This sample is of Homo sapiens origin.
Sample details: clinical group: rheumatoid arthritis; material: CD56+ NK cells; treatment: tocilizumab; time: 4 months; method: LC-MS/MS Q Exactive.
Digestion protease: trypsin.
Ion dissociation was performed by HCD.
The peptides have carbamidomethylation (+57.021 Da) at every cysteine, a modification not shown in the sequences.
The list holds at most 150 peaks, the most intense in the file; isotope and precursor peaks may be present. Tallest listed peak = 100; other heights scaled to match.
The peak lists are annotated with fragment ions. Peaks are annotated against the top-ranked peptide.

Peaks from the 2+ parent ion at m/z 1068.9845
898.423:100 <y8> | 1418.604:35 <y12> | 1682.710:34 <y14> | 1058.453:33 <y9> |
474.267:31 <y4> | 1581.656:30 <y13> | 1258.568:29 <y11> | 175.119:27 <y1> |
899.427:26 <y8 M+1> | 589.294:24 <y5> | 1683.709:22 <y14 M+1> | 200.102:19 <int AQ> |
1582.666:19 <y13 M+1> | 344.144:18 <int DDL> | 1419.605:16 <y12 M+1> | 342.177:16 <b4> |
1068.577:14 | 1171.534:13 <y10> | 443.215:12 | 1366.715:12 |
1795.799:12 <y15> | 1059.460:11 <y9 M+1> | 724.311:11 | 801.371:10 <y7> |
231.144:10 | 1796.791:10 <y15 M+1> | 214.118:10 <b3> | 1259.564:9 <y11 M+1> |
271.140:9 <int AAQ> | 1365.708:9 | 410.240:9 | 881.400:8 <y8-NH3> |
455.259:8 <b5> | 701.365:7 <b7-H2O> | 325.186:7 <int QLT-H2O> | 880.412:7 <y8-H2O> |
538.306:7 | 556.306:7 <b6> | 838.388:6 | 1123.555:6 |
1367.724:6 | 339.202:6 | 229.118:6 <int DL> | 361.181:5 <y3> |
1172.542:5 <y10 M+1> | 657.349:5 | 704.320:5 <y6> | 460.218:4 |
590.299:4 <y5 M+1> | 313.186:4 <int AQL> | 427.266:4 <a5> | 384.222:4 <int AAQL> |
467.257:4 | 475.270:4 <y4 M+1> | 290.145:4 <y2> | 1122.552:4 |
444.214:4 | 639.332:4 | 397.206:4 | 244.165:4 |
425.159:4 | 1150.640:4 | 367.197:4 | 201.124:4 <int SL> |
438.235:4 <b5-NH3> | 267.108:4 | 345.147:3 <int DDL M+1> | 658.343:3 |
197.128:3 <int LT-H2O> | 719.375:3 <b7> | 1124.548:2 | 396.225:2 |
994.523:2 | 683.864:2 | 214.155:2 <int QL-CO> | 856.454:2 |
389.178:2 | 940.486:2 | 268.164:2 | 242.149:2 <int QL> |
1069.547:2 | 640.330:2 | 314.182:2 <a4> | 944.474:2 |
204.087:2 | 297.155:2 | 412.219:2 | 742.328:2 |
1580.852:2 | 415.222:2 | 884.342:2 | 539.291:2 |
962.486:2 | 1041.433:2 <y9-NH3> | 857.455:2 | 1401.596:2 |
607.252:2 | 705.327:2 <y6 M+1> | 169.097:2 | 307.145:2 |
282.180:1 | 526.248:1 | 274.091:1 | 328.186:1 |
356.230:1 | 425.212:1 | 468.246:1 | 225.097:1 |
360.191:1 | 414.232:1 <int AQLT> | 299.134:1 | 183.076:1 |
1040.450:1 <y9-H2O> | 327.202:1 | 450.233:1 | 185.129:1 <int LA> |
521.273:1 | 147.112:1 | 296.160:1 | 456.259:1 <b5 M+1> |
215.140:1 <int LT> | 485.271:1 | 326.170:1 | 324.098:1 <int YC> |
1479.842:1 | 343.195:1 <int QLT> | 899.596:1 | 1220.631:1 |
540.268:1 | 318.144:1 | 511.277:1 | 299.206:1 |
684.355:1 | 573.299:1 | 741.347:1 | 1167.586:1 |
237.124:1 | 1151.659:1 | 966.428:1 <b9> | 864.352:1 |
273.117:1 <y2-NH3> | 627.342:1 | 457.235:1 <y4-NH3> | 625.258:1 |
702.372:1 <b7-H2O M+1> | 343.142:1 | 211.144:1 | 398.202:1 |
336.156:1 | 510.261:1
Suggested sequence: AAAQLTYCSLCPPDDLADR
Confidence in the match: confident, 99%
Chemical formula: C89H141N25O32S2; Bond coverage: 16 of 18; Organism: Homo sapiens; Residues the ladder does not order: none